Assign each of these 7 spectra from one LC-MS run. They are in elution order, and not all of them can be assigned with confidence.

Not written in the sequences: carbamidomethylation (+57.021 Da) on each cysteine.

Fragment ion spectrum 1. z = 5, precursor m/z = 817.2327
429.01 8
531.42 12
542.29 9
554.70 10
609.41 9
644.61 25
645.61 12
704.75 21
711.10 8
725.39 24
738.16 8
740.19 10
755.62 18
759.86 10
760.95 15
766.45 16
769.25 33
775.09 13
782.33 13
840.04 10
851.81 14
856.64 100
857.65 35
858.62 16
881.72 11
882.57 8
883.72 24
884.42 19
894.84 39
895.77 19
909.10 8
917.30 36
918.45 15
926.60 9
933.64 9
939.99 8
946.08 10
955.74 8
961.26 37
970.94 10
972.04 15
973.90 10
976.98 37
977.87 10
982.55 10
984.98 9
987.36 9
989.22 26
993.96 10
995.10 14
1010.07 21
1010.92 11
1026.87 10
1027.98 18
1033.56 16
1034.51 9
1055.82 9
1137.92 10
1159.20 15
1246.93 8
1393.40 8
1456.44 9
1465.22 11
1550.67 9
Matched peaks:
531.42 → y(5)
644.61 → y(6)
856.64 → y(8)
429.01 → y(8)^2
1055.82 → y(10)
883.72 → y(16)^2
766.45 → b(6)
760.95 → b(12)^2
881.72 → b(14)^2
917.30 → b(15)^2
851.81 → b(21)^3
894.84 → b(22)^3
976.98 → b(24)^3
1033.56 → b(26)^3
609.41 → a(5)
645.61 → y(6)+i
857.65 → y(8)+i
Matches: {"KIHEEEVRELQEQLAQQQVHVEMDVAKPDLTAALR with an M+1 precursor": "60%", "KIHEEEVRELQEQ[Deamidated]LAQQQVHVEMDVAKPDLTAALR": "5%", "another sequence or form": "35%"}
Neutral mass: 4081.127 Da (M+1 peak)

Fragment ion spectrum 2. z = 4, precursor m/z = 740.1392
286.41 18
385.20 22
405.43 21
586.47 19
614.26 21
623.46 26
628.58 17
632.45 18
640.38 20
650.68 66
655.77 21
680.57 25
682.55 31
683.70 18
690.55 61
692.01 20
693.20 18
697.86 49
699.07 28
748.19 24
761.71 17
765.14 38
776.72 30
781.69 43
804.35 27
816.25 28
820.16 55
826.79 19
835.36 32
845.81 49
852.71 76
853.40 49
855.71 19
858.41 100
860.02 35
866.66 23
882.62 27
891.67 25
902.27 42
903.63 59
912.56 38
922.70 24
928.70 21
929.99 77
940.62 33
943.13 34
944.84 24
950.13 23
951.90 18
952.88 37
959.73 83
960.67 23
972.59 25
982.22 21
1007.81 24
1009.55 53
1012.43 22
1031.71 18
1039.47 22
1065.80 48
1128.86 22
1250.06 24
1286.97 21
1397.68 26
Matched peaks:
845.81 → y(13)^2
903.63 → y(14)^2
959.73 → y(15)^2
640.38 → y(15)^3
1009.55 → y(16)^2
1065.80 → y(17)^2
1286.97 → y(21)^2
858.41 → y(21)^3
891.67 → y(22)^3
929.99 → y(23)^3
385.20 → b(4)
940.62 → b(9)
1039.47 → b(10)
1128.86 → b(20)^2
623.46 → b(6)-H2O
928.70 → b(24)^3 or b(17)^2
Matches: {"GIDVQQVSLVIN[Deamidated]YDLPTNRENYIHR": "35%", "GIDVQQVSLVINYDLPTN[Deamidated]RENYIHR": "30%", "GIDVQQVSLVINYDLPTNREN[Deamidated]YIHR": "25%"}
The peaks do not settle the modification site.
Neutral mass: 2956.528 Da

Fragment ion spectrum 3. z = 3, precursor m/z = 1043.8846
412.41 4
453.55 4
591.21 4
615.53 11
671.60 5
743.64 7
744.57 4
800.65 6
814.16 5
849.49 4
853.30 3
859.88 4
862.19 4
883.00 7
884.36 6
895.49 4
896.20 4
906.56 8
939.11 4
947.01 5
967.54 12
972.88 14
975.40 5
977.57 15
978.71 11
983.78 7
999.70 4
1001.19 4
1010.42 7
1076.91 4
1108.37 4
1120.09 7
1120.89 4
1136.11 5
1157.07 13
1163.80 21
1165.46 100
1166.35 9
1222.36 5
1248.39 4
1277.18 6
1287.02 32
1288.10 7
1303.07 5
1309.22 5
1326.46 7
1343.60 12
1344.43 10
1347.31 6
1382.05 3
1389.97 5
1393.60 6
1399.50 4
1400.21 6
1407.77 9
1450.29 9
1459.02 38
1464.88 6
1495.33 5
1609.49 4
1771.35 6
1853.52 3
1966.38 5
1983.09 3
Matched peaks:
615.53 → y(6)
743.64 → y(7)
906.56 → y(8)
977.57 → y(9)
1163.80 → y(11)
1389.97 → y(13)
895.49 → y(16)^2
1165.46 → y(21)^2
1287.02 → y(23)^2
1343.60 → y(24)^2
1459.02 → y(26)^2
972.88 → y(26)^3
671.60 → b(6)
800.65 → b(7)
1010.42 → b(9)
1108.37 → y(20)-H2O^2
1399.50 → y(25)-H2O^2
1157.07 → y(21)-H2O^2 or y(21)-NH3^2
744.57 → y(7)+i
978.71 → y(9)+i
Matches: {"NVTELNEPLSNEERN[Deamidated]LLSVAYKNVVGAR": "75%", "NVTELNEPLSN[Deamidated]EERNLLSVAYKNVVGAR": "10%", "NVTELNEPLSNEER[Deamidated]NLLSVAYKNVVGAR": "5%"}
The peaks do not settle the modification site.
Taxon: Bos taurus; Neutral mass: 3128.632 Da

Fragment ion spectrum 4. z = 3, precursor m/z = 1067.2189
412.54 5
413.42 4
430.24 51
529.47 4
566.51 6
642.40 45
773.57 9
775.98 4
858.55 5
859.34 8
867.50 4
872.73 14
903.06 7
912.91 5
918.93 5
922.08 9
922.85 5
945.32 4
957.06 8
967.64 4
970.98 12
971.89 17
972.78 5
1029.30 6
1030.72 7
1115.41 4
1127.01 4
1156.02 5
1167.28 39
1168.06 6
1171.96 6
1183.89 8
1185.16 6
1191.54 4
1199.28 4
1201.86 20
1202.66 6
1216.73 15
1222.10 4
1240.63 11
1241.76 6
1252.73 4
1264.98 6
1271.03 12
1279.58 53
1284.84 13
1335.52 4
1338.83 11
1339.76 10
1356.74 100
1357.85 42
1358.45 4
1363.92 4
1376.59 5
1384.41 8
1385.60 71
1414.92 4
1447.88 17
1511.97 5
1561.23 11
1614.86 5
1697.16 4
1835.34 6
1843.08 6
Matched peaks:
430.24 → y(4)
642.40 → y(6)
858.55 → y(8)
1183.89 → y(11)
1284.84 → y(12)
1447.88 → y(13)
1561.23 → y(14)
1843.08 → y(17)
922.08 → y(17)^2
1029.30 → y(28)^3
1511.97 → b(14)
1115.41 → b(20)^2
1171.96 → b(21)^2
1279.58 → b(23)^2
1385.60 → b(25)^2
1356.74 → y(25)-H2O^2
1271.03 → b(23)-H2O^2
529.47 → a(5)
Matches: {"N[Deamidated]RPTSITWDGLDPGKLYTLVLTDPDAPSR": "70%", "another sequence or form": "30%"}
Neutral mass: 3198.635 Da

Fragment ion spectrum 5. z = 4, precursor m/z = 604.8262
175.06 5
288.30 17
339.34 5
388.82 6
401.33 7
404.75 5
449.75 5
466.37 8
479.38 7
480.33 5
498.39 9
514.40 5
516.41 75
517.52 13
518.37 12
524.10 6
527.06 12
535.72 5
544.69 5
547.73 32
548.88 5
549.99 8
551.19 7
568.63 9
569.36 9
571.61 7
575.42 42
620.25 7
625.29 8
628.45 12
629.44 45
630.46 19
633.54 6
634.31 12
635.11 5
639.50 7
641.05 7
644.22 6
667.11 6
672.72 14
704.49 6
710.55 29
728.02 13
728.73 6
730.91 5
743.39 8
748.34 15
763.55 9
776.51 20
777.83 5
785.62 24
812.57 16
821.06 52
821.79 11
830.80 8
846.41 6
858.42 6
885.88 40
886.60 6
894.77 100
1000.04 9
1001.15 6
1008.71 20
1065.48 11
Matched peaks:
175.06 → y(1)
288.30 → y(2)
401.33 → y(3)
516.41 → y(4)
629.44 → y(5)
776.51 → y(6)
388.82 → y(6)^2
763.55 → y(21)^3
710.55 → b(7)
728.02 → b(14)^2
785.62 → b(15)^2
821.06 → b(16)^2
547.73 → b(16)^3
894.77 → b(17)^2
1008.71 → b(19)^2
672.72 → b(19)^3
1065.48 → b(20)^2
748.34 → b(21)^3
498.39 → y(4)-H2O
575.42 → b(11)-H2O^2
517.52 → y(4)+i
630.46 → y(5)+i
Matches: {"Q[Deamidated]LGPGKKNDEVSSLDAFLDLIR": "60%", "QLGPGKKN[Deamidated]DEVSSLDAFLDLIR": "35%"}
The peaks do not settle the modification site.
Taxon: Bos taurus; Neutral mass: 2415.276 Da

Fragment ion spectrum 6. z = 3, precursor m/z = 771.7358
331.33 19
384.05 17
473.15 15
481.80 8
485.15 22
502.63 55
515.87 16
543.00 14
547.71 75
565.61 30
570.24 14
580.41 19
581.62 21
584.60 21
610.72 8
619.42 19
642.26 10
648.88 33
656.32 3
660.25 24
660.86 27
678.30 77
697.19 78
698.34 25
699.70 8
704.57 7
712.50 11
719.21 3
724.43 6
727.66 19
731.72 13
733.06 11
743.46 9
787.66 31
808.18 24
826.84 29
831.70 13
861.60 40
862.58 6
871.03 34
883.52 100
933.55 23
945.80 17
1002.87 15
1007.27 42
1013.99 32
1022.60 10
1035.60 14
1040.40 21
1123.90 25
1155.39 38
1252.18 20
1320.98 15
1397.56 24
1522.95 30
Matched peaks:
660.25 → y(6)
808.18 → y(15)^2
485.15 → b(4)
697.19 → b(6)
1040.40 → b(9)
1155.39 → b(10)
826.84 → b(15)^2
883.52 → b(16)^2
642.26 → y(6)-H2O
698.34 → b(6)+i
Matches: {"QLENVLDDLDPESALLPAGFR with an M+1 precursor": "90%"}
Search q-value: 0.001; Taxon: Bos taurus; Neutral mass: 2312.186 Da (M+1 peak)

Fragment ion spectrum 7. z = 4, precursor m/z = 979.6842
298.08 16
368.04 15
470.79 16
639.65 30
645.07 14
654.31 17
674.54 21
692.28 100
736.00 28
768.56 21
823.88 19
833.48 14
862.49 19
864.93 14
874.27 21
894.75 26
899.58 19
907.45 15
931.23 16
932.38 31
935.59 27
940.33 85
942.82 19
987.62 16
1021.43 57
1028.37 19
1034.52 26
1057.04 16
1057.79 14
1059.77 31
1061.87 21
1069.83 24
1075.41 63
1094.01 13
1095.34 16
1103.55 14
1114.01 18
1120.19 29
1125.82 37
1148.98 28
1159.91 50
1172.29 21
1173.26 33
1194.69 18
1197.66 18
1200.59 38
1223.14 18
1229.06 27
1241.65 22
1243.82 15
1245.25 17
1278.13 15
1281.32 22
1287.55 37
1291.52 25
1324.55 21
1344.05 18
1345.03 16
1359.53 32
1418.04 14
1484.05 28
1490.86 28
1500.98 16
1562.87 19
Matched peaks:
692.28 → y(6)
1075.41 → y(19)^2
1125.82 → y(20)^2
1241.65 → y(23)^2
1021.43 → b(17)^2
1359.53 → b(24)^2
1148.98 → b(20)-H2O^2
Matches: {"CIEELPEWN[Deamidated]FDGSSTFQSEGSNSDMYLVPAAMFR": "40%", "CIEELPEWNFDGSSTFQSEGSNSDMYLVPAAMFR with an M+1 precursor": "40%", "another sequence or form": "20%"}
Either deamidation, or the instrument picked a heavier isotope.
Neutral mass: 3914.708 Da

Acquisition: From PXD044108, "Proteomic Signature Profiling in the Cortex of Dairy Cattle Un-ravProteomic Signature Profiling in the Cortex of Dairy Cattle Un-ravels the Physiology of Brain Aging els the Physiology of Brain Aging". This one is from Bos taurus. Recorded for this sample: material: brain cortex; health: healthy; treatment: adult (7-12 years). The proteins underwent trypsin digestion. Acquisition details: instrument LTQ Orbitrap, fragmentation CID. Fragment masses are of low resolution, good to about 0.5 m/z.